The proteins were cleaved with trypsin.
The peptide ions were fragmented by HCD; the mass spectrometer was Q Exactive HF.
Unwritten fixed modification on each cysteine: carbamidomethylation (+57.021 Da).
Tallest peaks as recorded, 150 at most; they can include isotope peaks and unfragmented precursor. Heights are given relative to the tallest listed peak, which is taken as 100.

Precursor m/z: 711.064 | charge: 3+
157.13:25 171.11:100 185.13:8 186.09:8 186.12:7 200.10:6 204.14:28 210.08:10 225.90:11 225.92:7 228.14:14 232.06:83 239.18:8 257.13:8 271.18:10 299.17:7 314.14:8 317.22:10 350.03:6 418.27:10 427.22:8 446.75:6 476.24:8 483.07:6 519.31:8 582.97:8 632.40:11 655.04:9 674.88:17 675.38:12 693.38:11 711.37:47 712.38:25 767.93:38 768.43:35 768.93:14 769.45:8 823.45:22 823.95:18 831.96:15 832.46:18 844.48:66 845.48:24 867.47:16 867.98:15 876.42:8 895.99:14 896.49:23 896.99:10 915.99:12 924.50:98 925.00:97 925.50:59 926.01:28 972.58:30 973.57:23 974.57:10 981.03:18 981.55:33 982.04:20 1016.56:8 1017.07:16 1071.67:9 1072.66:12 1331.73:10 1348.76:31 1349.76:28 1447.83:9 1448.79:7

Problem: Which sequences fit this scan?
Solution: VALGGAQSVYNVKPDLTTLGK
P(correct): 99%
Also possible: none in contention

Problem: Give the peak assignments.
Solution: 157.13 is int(AL-CO), 171.11 is b2, 185.13 is int(AL), 186.09 is int(GGA), 186.12 is y2-H2O, 200.10 is int(AQ), 204.14 is y2, 228.14 is int(LGG), 257.13 is int(GAQ), 299.17 is int(ALGG), 317.22 is y3, 418.27 is y4, 427.22 is int(PDLT), 519.31 is y5, 632.40 is y6, 674.88 is y12++, 675.38 is y12++ iso1, 767.93 is y14++, 768.43 is y14++ iso1, 768.93 is y14++ iso2, 823.45 is y15-NH3++, 823.95 is y15-NH3++ iso1, 831.96 is y15++, 832.46 is y15++ iso1, 844.48 is y8, 845.48 is y8 iso1, 867.47 is y16++, 895.99 is y17++, 896.49 is y17++ iso1, 896.99 is y17++ iso2, 915.99 is y18-NH3++, 924.50 is y18++, 925.00 is y18++ iso1, 925.50 is y18++ iso2, 926.01 is y18++ iso3, 972.58 is y9, 981.03 is y19++, 1016.56 is y20++, 1017.07 is y20++ iso1, 1331.73 is y12-NH3, 1348.76 is y12, 1349.76 is y12 iso1, 1447.83 is y13

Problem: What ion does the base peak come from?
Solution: The identity of the m/z 171.11 peak is b2: the first 2 residues (VA), charge 1+.